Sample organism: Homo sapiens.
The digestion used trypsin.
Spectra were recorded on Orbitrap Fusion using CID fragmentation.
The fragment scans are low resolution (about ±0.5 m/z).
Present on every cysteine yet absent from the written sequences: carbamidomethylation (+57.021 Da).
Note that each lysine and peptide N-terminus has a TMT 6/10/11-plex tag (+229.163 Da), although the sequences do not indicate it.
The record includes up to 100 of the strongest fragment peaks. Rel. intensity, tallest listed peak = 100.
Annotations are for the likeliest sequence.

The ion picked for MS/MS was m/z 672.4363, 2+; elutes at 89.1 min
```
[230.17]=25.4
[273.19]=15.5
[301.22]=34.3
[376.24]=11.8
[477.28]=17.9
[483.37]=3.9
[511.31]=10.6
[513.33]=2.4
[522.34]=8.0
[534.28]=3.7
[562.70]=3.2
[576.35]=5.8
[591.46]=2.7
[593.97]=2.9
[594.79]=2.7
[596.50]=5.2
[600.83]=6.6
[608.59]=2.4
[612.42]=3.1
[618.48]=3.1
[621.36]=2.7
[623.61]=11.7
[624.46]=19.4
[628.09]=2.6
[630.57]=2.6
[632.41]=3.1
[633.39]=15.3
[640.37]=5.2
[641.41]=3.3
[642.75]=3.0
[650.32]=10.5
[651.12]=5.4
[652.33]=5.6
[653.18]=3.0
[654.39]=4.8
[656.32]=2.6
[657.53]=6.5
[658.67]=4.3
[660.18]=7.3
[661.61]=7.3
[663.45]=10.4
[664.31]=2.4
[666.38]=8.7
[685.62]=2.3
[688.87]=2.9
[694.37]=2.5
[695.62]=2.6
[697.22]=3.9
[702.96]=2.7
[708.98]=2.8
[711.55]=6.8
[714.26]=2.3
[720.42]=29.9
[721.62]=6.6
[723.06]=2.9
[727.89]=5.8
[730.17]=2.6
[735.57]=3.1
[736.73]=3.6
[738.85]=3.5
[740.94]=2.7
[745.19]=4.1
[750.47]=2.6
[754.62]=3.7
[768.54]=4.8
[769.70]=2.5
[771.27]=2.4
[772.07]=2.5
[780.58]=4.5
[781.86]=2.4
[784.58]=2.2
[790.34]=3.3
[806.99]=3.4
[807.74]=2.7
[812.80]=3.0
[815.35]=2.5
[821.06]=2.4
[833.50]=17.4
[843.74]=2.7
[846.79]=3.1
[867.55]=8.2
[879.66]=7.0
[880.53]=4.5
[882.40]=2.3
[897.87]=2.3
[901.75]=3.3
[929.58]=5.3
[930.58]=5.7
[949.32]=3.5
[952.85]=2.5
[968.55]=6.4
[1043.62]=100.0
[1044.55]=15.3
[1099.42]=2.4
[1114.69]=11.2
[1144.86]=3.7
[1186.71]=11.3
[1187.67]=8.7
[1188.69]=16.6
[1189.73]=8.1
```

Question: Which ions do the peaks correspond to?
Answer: 273.19 a1, 301.22 b1, 376.24 y1, 477.28 y2, 483.37 a3, 511.31 b3, 576.35 y3, 624.46 b4, 633.39 y4, 663.45 precursor-H2O^2, 711.55 b5, 720.42 y5, 721.62 y5 M+1, 750.47 b6-H2O, 768.54 b6, 769.70 b6 M+1, 833.50 y6, 867.55 b7, 929.58 y7-NH3, 968.55 b8, 1043.62 y8, 1044.55 y8 M+1

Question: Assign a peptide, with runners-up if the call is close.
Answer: APIISGVTK (confidence 0.99)